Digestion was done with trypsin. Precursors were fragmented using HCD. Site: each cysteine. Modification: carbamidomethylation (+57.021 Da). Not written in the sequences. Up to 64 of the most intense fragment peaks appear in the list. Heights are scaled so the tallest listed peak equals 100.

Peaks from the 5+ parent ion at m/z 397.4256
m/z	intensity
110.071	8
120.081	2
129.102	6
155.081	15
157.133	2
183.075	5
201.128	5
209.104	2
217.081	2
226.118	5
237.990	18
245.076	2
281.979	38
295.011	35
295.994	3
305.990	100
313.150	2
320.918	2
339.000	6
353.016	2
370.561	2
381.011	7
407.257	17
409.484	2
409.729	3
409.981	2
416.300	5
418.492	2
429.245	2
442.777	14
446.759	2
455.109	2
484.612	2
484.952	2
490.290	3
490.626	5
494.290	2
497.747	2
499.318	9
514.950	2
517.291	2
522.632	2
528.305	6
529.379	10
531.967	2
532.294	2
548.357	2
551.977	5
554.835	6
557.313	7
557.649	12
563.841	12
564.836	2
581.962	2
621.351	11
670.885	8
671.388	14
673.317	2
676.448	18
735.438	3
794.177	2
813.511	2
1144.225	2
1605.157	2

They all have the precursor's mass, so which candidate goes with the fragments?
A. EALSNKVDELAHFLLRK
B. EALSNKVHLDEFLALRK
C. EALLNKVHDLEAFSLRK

Selected: A, EALSNKVDELAHFLLRK. Matched b and y ions by option: 13 for A, 6 for B and 2 for C.

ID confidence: secure, 99%
Interpreted peaks:
mz,ion
416.30,y3
529.38,y4
676.45,y5
813.51,y6
407.26,y6^2
442.78,y7^2
499.32,y8^2
563.84,y9^2
621.35,y10^2
670.89,y11^2
490.29,y12^3
528.31,y13^3
557.31,y14^3
129.10,y1-H2O
554.84,y9-H2O^2
183.08,b2-H2O
429.25,internal-SNKV
110.07,Imm-H
120.08,Imm-F
490.63,y12^3 isotope
557.65,y14^3 isotope